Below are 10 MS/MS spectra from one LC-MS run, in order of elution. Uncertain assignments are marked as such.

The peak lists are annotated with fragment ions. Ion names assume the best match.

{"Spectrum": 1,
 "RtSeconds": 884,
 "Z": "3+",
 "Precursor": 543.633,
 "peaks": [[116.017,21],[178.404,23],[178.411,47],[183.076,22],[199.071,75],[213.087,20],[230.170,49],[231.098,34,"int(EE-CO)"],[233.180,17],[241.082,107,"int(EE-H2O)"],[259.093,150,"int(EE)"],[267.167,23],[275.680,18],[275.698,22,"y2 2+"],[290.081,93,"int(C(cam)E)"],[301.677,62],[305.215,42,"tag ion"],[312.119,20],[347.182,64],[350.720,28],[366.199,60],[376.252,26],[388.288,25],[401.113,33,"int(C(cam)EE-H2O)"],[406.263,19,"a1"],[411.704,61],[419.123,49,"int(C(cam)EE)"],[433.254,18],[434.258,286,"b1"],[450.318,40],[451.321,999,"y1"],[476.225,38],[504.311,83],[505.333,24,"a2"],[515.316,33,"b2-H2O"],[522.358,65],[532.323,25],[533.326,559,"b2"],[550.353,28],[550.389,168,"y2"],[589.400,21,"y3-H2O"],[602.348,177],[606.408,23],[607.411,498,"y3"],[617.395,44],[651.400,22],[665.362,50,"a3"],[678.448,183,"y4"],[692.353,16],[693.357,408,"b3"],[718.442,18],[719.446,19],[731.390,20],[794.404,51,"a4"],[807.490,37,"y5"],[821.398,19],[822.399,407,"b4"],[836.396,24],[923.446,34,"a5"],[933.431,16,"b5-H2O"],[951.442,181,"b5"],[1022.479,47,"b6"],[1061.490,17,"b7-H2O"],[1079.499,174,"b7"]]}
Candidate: (tmtpro)-EVC(cam)EEAGVK(tmtpro)
Estimated confidence: 99%
Calculated monoisotopic mass: 1627.8737 Da | Matched intensity: 78% | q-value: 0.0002 | Stretches of unproven order: none

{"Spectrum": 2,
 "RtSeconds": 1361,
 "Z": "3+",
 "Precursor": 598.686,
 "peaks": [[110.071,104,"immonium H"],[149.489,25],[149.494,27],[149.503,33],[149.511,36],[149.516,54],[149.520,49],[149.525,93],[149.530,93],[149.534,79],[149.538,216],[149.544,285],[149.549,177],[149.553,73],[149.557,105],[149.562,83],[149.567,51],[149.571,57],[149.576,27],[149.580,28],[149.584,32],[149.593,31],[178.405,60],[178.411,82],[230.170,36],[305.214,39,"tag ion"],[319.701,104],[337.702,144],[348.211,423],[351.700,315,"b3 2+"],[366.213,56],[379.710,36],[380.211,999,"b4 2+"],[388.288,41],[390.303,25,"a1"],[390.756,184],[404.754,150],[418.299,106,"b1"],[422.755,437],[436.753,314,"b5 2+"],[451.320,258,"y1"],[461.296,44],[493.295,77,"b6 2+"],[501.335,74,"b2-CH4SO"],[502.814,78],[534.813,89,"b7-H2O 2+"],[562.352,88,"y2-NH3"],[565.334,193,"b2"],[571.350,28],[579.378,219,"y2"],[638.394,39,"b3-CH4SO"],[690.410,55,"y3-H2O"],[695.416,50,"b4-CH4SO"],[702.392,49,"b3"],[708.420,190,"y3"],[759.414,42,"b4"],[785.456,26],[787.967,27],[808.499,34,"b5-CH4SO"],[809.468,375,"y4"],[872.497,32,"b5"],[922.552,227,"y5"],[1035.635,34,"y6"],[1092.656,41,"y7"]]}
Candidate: (tmtpro)-LM(ox)HGILTEQK(tmtpro)
Estimated confidence: 99%
Calculated monoisotopic mass: 1793.0366 Da | Matched intensity: 53% | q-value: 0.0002 | Stretches of unproven order: none

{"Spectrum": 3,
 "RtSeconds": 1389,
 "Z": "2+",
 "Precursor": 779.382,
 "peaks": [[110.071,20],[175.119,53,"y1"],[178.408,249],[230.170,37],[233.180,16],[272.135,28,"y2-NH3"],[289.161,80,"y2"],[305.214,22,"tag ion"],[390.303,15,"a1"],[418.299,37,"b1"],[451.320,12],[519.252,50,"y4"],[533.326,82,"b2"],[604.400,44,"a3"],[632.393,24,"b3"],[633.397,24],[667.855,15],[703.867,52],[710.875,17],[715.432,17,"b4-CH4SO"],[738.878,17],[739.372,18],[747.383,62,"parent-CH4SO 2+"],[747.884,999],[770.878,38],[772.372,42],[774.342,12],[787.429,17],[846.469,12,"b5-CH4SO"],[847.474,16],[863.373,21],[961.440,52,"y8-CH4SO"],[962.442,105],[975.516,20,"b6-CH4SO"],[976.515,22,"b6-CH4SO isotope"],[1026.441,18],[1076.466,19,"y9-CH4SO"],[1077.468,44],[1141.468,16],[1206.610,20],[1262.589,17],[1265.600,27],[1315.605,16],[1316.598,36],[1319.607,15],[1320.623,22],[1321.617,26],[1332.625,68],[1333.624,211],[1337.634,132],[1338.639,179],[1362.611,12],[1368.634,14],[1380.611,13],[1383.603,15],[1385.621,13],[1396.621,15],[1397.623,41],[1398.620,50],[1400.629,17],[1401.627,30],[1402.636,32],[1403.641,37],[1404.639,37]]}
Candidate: (tmtpro)-LDVM(ox)METENR
Estimated confidence: 60%
Next best: (tmtpro)-LDVMM(ox)ETENR [30%]

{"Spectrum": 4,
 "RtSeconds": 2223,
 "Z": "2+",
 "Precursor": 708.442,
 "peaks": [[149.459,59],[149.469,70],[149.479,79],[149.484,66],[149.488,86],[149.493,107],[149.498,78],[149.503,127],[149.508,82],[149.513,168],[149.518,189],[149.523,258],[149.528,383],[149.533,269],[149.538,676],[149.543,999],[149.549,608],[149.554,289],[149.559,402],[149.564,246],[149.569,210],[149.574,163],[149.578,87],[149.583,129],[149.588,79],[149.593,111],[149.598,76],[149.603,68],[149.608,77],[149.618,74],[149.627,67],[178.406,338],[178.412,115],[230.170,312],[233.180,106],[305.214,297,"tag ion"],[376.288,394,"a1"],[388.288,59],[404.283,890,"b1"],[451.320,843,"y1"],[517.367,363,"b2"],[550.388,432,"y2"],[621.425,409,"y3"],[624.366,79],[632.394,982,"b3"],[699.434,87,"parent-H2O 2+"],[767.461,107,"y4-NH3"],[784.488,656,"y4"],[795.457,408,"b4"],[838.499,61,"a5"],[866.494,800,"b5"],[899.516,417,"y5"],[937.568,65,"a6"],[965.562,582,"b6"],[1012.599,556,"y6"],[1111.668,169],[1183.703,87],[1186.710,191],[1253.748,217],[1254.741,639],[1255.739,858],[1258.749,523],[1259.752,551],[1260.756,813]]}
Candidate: (tmtpro)-VIDYAVK(tmtpro)
Estimated confidence: 99%
Calculated monoisotopic mass: 1414.8681 Da | Matched intensity: 42% | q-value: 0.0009 | Stretches of unproven order: none

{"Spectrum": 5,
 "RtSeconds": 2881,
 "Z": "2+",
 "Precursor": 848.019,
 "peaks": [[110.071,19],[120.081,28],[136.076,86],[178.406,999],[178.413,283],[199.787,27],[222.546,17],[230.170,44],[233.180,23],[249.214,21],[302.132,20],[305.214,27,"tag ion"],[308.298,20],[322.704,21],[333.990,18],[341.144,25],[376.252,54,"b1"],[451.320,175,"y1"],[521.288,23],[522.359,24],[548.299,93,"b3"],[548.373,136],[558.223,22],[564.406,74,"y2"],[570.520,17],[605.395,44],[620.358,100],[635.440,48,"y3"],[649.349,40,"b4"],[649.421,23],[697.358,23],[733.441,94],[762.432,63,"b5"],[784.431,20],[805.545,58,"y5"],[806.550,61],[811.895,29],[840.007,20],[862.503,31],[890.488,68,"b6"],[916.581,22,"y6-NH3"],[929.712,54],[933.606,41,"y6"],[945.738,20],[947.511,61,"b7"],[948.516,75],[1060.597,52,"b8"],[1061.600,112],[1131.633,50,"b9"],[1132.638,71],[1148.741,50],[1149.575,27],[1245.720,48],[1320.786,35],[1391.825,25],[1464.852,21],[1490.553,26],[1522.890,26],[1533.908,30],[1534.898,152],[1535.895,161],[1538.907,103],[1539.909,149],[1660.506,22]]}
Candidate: (tmtpro)-AGDTLQGIALK(tmtpro)
Estimated confidence: 99%
Calculated monoisotopic mass: 1694.0224 Da | Matched intensity: 21% | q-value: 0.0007 | Stretches of unproven order: G2-D3

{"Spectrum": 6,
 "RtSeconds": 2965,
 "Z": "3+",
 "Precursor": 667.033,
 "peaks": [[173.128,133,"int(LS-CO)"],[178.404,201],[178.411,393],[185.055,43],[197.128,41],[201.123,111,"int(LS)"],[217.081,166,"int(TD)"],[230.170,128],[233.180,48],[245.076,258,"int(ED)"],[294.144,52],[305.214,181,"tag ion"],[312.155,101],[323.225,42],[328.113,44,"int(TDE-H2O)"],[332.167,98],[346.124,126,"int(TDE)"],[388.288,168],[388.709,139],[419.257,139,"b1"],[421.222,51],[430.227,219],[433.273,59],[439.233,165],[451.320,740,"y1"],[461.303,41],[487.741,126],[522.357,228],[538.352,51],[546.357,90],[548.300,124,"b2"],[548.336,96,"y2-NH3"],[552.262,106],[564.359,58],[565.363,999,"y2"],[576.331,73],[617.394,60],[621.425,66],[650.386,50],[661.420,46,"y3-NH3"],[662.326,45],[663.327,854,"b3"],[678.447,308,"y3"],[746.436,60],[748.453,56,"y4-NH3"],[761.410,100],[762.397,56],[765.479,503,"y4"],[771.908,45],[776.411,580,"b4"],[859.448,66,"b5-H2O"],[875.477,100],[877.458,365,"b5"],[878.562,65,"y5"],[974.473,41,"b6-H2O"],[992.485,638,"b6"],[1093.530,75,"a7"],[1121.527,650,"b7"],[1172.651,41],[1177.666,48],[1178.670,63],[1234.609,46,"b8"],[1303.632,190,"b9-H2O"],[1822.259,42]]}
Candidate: (tmtpro)-NEDLTDELSLNK(tmtpro)
Estimated confidence: 99%
Calculated monoisotopic mass: 1998.0766 Da | Matched intensity: 68% | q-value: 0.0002 | Stretches of unproven order: none

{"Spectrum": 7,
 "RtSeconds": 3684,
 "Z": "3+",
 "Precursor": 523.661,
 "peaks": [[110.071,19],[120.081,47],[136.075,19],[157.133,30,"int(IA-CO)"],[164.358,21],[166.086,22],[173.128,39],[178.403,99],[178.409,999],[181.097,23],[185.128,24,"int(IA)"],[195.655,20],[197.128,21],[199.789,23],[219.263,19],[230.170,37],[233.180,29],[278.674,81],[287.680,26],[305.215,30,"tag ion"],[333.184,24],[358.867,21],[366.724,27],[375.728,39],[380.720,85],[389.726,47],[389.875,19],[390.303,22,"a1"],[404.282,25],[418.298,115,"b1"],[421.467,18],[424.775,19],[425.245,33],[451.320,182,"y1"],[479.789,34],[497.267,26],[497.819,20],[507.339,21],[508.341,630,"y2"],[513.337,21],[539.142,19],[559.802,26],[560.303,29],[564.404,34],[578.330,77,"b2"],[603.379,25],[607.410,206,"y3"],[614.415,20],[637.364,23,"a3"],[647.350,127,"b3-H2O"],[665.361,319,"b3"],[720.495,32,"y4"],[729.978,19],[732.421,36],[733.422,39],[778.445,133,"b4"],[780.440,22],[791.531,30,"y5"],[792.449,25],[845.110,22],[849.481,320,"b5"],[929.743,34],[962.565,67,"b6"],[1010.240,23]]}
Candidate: (tmtpro)-IC(cam)SIALVGK(tmtpro)
Estimated confidence: 99%
Calculated monoisotopic mass: 1567.9617 Da | Matched intensity: 50% | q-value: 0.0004 | Stretches of unproven order: none

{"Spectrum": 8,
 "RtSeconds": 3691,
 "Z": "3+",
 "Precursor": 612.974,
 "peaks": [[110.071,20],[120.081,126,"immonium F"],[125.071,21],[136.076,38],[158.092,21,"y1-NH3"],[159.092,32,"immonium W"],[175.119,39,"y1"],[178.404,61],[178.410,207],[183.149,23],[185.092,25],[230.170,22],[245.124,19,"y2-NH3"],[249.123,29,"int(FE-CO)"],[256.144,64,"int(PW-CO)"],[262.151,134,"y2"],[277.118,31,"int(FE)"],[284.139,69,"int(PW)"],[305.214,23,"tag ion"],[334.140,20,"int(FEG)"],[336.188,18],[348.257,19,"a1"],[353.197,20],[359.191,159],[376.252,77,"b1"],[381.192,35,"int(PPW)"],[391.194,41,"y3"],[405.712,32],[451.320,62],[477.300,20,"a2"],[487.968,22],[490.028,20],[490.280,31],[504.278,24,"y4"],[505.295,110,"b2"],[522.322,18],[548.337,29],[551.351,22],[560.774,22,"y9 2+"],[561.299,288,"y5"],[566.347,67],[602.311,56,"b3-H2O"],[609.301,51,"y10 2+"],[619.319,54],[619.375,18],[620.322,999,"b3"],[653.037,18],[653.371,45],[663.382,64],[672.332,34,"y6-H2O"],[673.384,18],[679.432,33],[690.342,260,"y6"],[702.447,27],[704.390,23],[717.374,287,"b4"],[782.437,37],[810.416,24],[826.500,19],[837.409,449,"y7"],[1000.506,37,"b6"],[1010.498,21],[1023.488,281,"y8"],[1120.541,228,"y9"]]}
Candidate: (tmtpro)-AEDPPWFEGLESR
Estimated confidence: 99%
Calculated monoisotopic mass: 1835.9015 Da | Matched intensity: 75% | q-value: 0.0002 | Stretches of unproven order: none

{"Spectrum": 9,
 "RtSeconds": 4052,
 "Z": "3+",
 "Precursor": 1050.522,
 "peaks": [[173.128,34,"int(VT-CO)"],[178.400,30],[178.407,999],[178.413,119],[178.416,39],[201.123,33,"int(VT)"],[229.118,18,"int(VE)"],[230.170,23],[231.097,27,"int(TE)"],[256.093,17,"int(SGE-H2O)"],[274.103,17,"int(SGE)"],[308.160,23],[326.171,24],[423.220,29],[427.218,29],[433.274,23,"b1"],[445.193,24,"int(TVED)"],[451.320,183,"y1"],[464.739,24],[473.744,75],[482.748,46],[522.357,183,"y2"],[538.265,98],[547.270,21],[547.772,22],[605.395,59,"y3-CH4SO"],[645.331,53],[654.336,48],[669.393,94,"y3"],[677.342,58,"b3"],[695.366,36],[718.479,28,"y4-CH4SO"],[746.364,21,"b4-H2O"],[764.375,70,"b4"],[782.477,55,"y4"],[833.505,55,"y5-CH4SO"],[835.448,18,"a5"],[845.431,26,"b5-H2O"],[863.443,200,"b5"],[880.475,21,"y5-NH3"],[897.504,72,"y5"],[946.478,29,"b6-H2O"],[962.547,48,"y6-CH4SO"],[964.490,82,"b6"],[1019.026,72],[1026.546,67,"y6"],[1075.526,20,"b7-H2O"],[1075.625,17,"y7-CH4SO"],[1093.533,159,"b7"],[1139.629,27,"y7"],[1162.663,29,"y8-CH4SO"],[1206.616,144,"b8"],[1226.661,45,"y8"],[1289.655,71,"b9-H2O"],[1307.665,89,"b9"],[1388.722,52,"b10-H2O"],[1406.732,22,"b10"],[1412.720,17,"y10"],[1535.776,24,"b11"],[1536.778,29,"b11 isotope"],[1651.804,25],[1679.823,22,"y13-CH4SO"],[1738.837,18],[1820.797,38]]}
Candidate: (tmtpro)-QEDSVTELTVEDSGESLEDLM(ox)AK(tmtpro)
Estimated confidence: 99%
Calculated monoisotopic mass: 3148.5466 Da | Matched intensity: 55% | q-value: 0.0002 | Stretches of unproven order: E2-D3, D12-S13, G14-E15

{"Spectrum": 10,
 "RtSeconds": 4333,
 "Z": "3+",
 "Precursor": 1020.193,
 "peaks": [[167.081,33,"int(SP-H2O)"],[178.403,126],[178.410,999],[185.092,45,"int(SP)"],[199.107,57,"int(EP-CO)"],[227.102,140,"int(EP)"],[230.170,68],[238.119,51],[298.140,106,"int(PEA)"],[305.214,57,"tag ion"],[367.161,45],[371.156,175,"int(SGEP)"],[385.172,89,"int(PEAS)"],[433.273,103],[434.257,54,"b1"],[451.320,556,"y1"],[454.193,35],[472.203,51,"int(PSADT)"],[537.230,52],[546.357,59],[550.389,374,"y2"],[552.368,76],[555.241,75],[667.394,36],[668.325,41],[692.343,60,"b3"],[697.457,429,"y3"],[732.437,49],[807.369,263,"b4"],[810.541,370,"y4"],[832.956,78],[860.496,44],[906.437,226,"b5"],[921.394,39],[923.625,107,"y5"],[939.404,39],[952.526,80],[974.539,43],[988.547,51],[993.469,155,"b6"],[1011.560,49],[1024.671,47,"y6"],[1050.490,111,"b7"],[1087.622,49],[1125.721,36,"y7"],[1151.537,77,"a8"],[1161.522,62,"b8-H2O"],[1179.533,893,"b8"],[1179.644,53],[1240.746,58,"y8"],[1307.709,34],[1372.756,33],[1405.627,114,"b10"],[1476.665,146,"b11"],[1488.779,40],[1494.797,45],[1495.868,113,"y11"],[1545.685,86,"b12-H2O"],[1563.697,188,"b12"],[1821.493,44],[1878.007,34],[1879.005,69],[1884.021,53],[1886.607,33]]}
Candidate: (tmtpro)-EEEDVSGEPEASPSADTTILFVK(tmtpro)
Estimated confidence: 99%
Calculated monoisotopic mass: 3057.5527 Da | Matched intensity: 66% | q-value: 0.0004 | Stretches of unproven order: P9-E10, P13-A15

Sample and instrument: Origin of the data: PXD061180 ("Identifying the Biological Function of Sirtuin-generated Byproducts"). In terms of species, the sample is from Homo sapiens. Conditions of this sample: strain: HCT116; material: cell lysate; extract: soluble fraction after 48-58 °C heat gradient; multiplexed treatments: water control, O-acetyl-ADP-ribose, ADP-ribose, nicotinamide, NAD, AMP (1 mM each). For digestion, trypsin was used. Fragmentation: HCD; instrument: Orbitrap Fusion Lumos.